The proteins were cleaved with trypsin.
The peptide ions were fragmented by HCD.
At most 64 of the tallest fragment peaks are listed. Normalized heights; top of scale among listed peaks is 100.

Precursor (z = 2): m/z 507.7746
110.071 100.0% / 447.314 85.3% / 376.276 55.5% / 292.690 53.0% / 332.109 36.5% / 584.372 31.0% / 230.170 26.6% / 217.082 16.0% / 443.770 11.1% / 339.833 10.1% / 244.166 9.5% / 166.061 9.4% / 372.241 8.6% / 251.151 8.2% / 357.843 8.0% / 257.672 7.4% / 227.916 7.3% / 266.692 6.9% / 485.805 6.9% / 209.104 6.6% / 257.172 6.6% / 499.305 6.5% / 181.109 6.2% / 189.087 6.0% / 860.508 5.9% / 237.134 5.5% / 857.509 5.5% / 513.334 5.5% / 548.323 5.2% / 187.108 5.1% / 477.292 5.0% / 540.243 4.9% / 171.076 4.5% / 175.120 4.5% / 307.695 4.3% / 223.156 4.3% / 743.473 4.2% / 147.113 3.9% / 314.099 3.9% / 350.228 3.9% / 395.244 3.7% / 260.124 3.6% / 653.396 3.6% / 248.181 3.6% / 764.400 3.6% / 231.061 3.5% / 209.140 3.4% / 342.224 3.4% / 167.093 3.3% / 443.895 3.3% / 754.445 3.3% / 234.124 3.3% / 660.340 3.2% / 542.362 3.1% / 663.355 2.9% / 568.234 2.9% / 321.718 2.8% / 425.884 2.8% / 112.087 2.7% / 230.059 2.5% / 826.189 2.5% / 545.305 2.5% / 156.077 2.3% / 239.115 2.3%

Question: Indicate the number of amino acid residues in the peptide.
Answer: Length: 7 residues.

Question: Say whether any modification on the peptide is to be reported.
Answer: Yes, record a TMT 6/10/11-plex tag on K7.

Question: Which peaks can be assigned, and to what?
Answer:
y1 +K(+229.16)	376.276
y2 +A	447.314
y3 +H	584.372
y4^2+ +V	342.224
b2 +TD	217.082
b3 +D	332.109
b5 +VH	568.234
b3-H2O	314.099
a2	189.087
a5	540.243
HA-CO internal	181.109
HA internal	209.104
VH-CO internal	209.140
DD internal	231.061
VH internal	237.134
immonium H	110.071
cleaved tag	230.170

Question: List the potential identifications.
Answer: TDDVHAK(+229.16), probability 0.95

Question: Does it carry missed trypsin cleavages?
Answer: None.

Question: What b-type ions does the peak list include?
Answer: b2, b3 and b5.